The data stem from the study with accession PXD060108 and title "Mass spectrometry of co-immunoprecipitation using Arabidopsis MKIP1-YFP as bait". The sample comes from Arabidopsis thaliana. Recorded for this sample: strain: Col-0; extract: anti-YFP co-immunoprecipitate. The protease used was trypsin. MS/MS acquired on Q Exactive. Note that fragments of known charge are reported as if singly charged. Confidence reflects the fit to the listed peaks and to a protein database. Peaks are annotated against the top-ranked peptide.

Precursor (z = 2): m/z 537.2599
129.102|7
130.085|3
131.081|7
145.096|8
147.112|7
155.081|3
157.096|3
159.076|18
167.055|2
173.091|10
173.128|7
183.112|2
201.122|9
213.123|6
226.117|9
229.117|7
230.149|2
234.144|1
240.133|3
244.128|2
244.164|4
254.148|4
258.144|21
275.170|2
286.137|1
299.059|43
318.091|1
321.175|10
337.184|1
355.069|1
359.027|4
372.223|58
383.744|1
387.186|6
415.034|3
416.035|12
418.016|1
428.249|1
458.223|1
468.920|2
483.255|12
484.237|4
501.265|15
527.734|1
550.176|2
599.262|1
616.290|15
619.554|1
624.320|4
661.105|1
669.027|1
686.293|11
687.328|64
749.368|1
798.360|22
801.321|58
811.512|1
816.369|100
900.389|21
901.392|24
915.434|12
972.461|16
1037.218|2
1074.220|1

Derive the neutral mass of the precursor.
Result 1072.505 Da; calc: (m/z − 1.00728) × 2.

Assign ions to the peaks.
129.102 = y1-H2O, 130.085 = y1-NH3, 131.081 = a2, 147.112 = y1, 157.096 = int(GV), 159.076 = b2, 201.122 = int(VE-CO), 226.117 = int(PQ), 229.117 = int(VE), 230.149 = a3, 240.133 = b3-H2O, 258.144 = b3, 275.170 = y2, 286.137 = int(GVE), 372.223 = y3, 387.186 = b4, 458.223 = b5, 483.255 = y4-H2O, 484.237 = y4-NH3, 501.265 = y4, 599.262 = y5-NH3, 616.290 = y5, 687.328 = y6, 798.360 = y7-H2O, 816.369 = y7, 915.434 = y8, 972.461 = y9

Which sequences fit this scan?
TGVEADEPQK
Assignment confidence: 0.99

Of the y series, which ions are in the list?
y1, y2, y3, y4, y5, y6, y7, y8 and y9.

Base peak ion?
Ion: y7. m/z: 816.369. Corresponds to the last 7 residues (EADEPQK), charge 1+.

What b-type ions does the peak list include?
b2, b3, b4 and b5.